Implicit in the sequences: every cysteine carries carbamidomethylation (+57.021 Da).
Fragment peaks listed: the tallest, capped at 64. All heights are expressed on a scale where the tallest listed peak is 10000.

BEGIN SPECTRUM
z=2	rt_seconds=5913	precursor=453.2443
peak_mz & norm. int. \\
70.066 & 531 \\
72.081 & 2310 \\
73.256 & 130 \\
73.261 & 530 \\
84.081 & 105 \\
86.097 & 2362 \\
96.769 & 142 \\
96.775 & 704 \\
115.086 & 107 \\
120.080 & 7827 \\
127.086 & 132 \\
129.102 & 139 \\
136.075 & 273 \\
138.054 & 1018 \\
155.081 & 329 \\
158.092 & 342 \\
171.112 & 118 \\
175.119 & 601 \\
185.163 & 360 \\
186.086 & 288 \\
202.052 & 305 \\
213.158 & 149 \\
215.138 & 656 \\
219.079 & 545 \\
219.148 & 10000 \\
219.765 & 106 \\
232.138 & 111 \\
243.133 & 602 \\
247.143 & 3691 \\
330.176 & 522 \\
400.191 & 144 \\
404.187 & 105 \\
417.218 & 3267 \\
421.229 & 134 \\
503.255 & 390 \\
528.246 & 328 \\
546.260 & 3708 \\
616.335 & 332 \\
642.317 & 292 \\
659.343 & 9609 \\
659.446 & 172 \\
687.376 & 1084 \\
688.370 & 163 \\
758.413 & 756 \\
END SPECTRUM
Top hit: FVLEGQGR 99%
Modifications: none; Monoisotopic mass: 904.4767 Da; Mass error: -2.9 ppm; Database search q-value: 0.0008; Precursor neutral mass: 904.474 Da; Order not shown by the fragments: G5-Q6
Matched peaks: 72.081 (V immonium), 86.097 (L/I immonium), 120.080 (F immonium), 158.092 (y1-17), 175.119 (y1), 185.163 (int(VL-28)), 186.086 (int(GQ)), 213.158 (int(VL)), 215.138 (int(LE-28)), 219.148 (a2), 232.138 (y2), 243.133 (int(LE)), 247.143 (b2), 330.176 (y6^2), 400.191 (y4-17), 417.218 (y4), 528.246 (y5-18), 546.260 (y5), 642.317 (y6-17), 659.343 (y6), 758.413 (y7)

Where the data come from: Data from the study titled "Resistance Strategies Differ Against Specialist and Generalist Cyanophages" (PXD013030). The sample: organism: Synechococcus; treatment: cyanophage infection. The proteins were cleaved with trypsin. The peptide ions were fragmented by HCD; the mass spectrometer was Q Exactive.